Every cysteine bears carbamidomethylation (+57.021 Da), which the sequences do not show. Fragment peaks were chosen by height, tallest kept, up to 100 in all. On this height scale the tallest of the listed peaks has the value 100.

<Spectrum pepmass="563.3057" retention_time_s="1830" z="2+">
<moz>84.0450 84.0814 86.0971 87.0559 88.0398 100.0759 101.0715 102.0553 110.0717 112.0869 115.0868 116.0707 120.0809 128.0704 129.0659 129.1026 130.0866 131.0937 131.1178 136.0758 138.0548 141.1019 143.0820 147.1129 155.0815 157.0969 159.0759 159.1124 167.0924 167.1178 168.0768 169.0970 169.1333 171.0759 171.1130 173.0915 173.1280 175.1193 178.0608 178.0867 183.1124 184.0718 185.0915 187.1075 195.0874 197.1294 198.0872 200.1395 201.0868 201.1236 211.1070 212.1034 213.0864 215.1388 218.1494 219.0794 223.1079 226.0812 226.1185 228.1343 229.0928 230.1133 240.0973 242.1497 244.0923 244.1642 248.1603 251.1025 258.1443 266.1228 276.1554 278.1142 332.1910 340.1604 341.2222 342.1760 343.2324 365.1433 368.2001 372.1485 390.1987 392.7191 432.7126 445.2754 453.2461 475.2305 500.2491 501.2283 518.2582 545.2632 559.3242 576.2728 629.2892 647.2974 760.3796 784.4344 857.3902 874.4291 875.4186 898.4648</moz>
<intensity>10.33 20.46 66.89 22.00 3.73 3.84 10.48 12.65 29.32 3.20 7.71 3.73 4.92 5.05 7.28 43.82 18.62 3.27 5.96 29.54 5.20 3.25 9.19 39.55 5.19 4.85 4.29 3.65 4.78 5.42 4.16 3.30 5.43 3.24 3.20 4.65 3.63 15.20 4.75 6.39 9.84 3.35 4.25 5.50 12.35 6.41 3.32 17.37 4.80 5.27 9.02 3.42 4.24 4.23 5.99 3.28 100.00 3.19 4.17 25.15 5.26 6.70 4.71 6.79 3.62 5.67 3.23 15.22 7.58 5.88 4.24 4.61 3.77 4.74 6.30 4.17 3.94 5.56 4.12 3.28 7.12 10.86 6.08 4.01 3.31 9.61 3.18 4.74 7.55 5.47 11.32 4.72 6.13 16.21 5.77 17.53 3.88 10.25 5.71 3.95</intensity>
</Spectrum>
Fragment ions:
m/z 147.1129: y1 +K
m/z 218.1494: y2 +A
m/z 332.1910: y3 +N
m/z 445.2754: y4 +L
m/z 559.3242: y5 +N
m/z 784.4344: y7 +PQ
m/z 392.7191: y7++
m/z 898.4648: y8 +N
m/z 228.1343: b2 +IN
m/z 342.1760: b3 +N
m/z 129.1026: y1-H2O
m/z 130.0866: y1-NH3
m/z 201.1236: y2-NH3
m/z 211.1070: b2-NH3
m/z 200.1395: a2
m/z 340.1604: int NPQ
m/z 453.2461: int PQNL
m/z 84.0450: Imm-Q-NH3
m/z 84.0814: Imm-K-NH3
m/z 86.0971: Imm-L/I
m/z 87.0559: Imm-N
m/z 101.0715: Imm-Q
Peptide candidates: {"INNPQNLNAK": "99%"}
Chemical formula: C47H80N16O16; Calculated monoisotopic mass: 1124.5938 Da; Explained intensity: 38%; Backbone bonds with an ion: 7 of 9; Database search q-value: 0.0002; Neutral mass: 1124.597 Da

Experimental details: Species in the dataset: Caenorhabditis elegans and Homo sapiens. Proteins were digested with trypsin. MS/MS on Q Exactive HF, fragmentation by HCD.